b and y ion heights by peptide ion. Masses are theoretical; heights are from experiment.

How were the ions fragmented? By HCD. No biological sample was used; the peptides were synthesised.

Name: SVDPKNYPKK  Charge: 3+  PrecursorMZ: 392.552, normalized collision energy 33
{147.11, 260} [y1]
{186.63, 20} [y3++]
{187.11, 320} [b2]
{275.21, 110} [y2]
{302.13, 80} [b3]
{372.26, 460} [y3]
{389.23, 120} [y6++]
{437.76, 999} [y7++]
{495.27, 40} [y8++]
{535.32, 140} [y4]
{641.33, 20} [b6]
{649.37, 380} [y5]
{777.46, 270} [y6]
{874.51, 60} [y7]

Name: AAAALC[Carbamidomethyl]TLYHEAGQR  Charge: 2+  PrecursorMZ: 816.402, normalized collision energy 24
{143.08, 90} [b2]
{175.12, 170} [y1]
{214.12, 280} [b3]
{285.16, 659} [b4]
{360.20, 170} [y3]
{398.24, 370} [b5]
{431.24, 320} [y4]
{537.77, 50} [y9++]
{558.27, 130} [b6]
{560.28, 400} [y5]
{617.79, 310} [y10++]
{659.32, 140} [b7]
{674.33, 460} [y11++]
{697.34, 839} [y6]
{709.85, 649} [y12++]
{745.36, 639} [y13++]
{772.40, 210} [b8]
{780.88, 180} [y14++]
{860.40, 969} [y7]
{935.47, 120} [b9]
{973.48, 390} [y8]
{1072.52, 220} [b10]
{1074.53, 579} [y9]
{1201.57, 230} [b11]
{1234.56, 999} [y10]
{1272.60, 130} [b12]
{1347.65, 380} [y11]
{1418.68, 60} [y12]
{1457.68, 110} [b14]

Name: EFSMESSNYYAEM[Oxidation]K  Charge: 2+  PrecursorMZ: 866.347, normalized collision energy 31
{147.11, 137} [y1]
{277.12, 506} [b2]
{294.15, 698} [y2]
{364.15, 657} [b3]
{423.19, 342} [y3]
{494.23, 944} [y4]
{624.23, 68} [b5]
{657.29, 725} [y5]
{711.27, 41} [b6]
{728.29, 41} [y12++]
{798.30, 55} [b7]
{820.35, 342} [y6]
{934.40, 274} [y7]
{1021.43, 465} [y8]
{1075.40, 41} [b9]
{1108.46, 999} [y9]
{1237.50, 588} [y10]
{1368.54, 150} [y11]
{1438.55, 14} [b12]
{1455.58, 260} [y12]

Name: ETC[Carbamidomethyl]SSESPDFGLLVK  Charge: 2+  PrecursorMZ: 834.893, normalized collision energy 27
{147.11, 120} [y1]
{231.10, 50} [b2]
{246.18, 120} [y2]
{359.27, 150} [y3]
{391.13, 90} [b3]
{472.35, 40} [y4]
{478.16, 50} [b4]
{529.37, 130} [y5]
{565.19, 30} [b5]
{676.44, 210} [y6]
{694.23, 30} [b6]
{719.85, 180} [y13++]
{770.37, 30} [y14++]
{781.27, 30} [b7]
{791.47, 50} [y7]
{888.52, 999} [y8]
{975.55, 889} [y9]
{1104.59, 410} [y10]
{1191.63, 460} [y11]
{1278.66, 440} [y12]
{1438.69, 110} [y13]
{1522.67, 20} [b14]

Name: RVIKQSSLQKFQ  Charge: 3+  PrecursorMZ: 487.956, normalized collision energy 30
{147.08, 809} [y1]
{256.18, 126} [b2]
{294.14, 468} [y2]
{313.21, 493} [b5++]
{356.73, 266} [b6++]
{369.26, 708} [b3]
{422.24, 367} [y3]
{497.36, 999} [b4]
{520.81, 228} [b9++]
{550.30, 316} [y4]
{584.86, 379} [b10++]
{625.41, 139} [b5]
{658.40, 582} [b11++]
{663.38, 303} [y5]
{750.41, 228} [y6]
{837.45, 430} [y7]
{912.56, 76} [b8]

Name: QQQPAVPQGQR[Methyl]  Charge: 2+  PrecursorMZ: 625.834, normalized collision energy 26
{189.13, 20} [y1]
{257.12, 220} [b2]
{300.17, 20} [y5++]
{374.21, 20} [y3]
{385.18, 170} [b3]
{433.75, 140} [y8++]
{497.78, 50} [y9++]
{599.33, 999} [y5]
{652.34, 90} [b6]
{698.39, 100} [y6]
{769.43, 60} [y7]
{866.48, 889} [y8]
{994.54, 200} [y9]

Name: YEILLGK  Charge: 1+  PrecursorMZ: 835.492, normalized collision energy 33
{147.11, 70} [y1]
{204.13, 240} [y2]
{293.11, 839} [b2]
{317.22, 480} [y3]
{406.20, 999} [b3]
{430.30, 320} [y4]
{519.28, 509} [b4]
{543.39, 150} [y5]
{632.37, 60} [b5]
{672.43, 40} [y6]

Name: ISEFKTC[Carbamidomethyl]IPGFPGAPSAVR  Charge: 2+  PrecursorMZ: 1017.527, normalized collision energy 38
{175.12, 130} [y1]
{201.12, 60} [b2]
{330.17, 70} [b3]
{345.22, 10} [y3]
{477.23, 40} [b4]
{529.31, 100} [y5]
{600.35, 10} [y6]
{605.33, 20} [b5]
{657.37, 20} [y7]
{706.38, 50} [b6]
{754.42, 230} [y8]
{866.41, 50} [b7]
{901.49, 20} [y9]
{958.51, 90} [y10]
{1055.56, 999} [y11]
{1168.65, 80} [y12]
{1328.68, 140} [y13]
{1429.73, 150} [y14]

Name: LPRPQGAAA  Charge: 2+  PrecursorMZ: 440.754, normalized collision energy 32
{161.09, 509} [y2]
{211.14, 20} [b2]
{296.68, 20} [b5++]
{325.19, 280} [b6++]
{360.71, 270} [b7++]
{367.25, 90} [b3]
{384.21, 80} [y8++]
{396.23, 80} [b8++]
{514.26, 40} [y6]
{592.36, 110} [b5]
{649.38, 519} [b6]
{670.36, 110} [y7]
{720.42, 999} [b7]
{767.42, 420} [y8]
{791.45, 270} [b8]

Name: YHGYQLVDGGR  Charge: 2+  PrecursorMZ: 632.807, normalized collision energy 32
{175.12, 30} [y1]
{289.16, 370} [y3]
{301.13, 729} [b2]
{358.15, 160} [b3]
{404.19, 60} [y4]
{503.26, 70} [y5]
{521.21, 30} [b4]
{551.28, 569} [y10++]
{616.34, 100} [y6]
{649.27, 30} [b5]
{744.40, 110} [y7]
{762.36, 30} [b6]
{861.43, 10} [b7]
{907.46, 140} [y8]
{964.48, 999} [y9]
{976.45, 20} [b8]

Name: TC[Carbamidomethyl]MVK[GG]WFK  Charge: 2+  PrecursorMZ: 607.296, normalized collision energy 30
{147.11, 190} [y1]
{262.09, 629} [b2]
{294.18, 170} [y2]
{393.13, 250} [b3]
{476.76, 30} [y6++]
{480.26, 300} [y3]
{492.19, 50} [b4]
{556.77, 180} [y7++]
{722.40, 470} [y4]
{734.33, 40} [b5]
{821.47, 490} [y5]
{920.41, 40} [b6]
{952.51, 999} [y6]
{1067.48, 40} [b7]
{1112.54, 70} [y7]

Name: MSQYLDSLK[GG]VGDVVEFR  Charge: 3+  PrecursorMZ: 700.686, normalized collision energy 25
{219.08, 90} [b2]
{322.19, 110} [y2]
{347.14, 100} [b3]
{451.23, 130} [y3]
{510.20, 110} [b4]
{550.30, 290} [y4]
{581.81, 230} [y9++]
{623.29, 110} [b5]
{638.36, 110} [y10++]
{649.37, 190} [y5]
{668.83, 50} [b11++]
{681.87, 120} [y11++]
{739.39, 210} [y12++]
{764.39, 200} [y6]
{795.93, 270} [y13++]
{821.42, 999} [y7]
{825.34, 60} [b7]
{877.46, 420} [y14++]
{920.48, 629} [y8]
{938.43, 80} [b8]
{941.49, 120} [y15++]
{985.00, 260} [y16++]
{1162.62, 110} [y9]
{1180.57, 80} [b9]

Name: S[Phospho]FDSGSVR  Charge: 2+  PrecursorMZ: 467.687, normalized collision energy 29
{175.12, 180} [y1]
{274.19, 40} [y2]
{315.07, 20} [b2]
{361.22, 40} [y3]
{418.24, 270} [y4]
{430.10, 20} [b3]
{505.27, 999} [y5]
{620.30, 749} [y6]
{767.37, 130} [y7]

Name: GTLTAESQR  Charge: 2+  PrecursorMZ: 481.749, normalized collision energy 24
{159.08, 130} [b2]
{175.12, 60} [y1]
{272.16, 40} [b3]
{303.18, 40} [y2]
{346.17, 60} [y6++]
{373.21, 260} [b4]
{390.21, 190} [y3]
{402.71, 470} [y7++]
{444.25, 140} [b5]
{453.24, 40} [y8++]
{519.25, 460} [y4]
{573.29, 100} [b6]
{590.29, 769} [y5]
{691.34, 999} [y6]
{804.42, 220} [y7]